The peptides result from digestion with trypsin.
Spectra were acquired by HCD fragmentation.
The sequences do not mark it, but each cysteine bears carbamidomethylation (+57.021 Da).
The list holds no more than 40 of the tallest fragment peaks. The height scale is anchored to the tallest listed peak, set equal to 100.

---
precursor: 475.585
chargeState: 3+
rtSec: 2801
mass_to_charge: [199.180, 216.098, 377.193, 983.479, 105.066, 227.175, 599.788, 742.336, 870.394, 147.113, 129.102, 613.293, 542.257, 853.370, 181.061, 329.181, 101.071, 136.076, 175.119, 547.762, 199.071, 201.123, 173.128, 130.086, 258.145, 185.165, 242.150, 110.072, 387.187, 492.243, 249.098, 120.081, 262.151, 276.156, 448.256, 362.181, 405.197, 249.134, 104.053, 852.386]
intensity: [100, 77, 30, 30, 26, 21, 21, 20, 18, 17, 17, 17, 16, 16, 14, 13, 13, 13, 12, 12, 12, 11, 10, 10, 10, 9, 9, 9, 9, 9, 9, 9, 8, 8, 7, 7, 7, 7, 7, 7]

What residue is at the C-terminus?
The residue is lysine (K).

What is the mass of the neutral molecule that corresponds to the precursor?
Computed: 1423.733 Da. Method: (m/z − 1.00728) × 3.

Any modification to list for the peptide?
None to report.

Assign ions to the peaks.
ion	m/z
a2	199.180
int(SQ)	216.098
y8	983.479
b2	227.175
y10++	599.788
y6	742.336
y7	870.394
y1	147.113
y1-H2O	129.102
y5	613.293
y4	542.257
y7-NH3	853.370
int(ISQ)	329.181
Q immonium	101.071
y9-NH3++	547.762
int(IS)	201.123
int(IS-CO)	173.128
y1-NH3	130.086
y2-H2O	258.145
int(QL)	242.150
H immonium	110.072
y3-H2O	387.187
y8++	492.243
y2	276.156
y3	405.197
y7-H2O	852.386

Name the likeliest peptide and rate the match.
IISQLQEAHEEK
Match probability: 0.99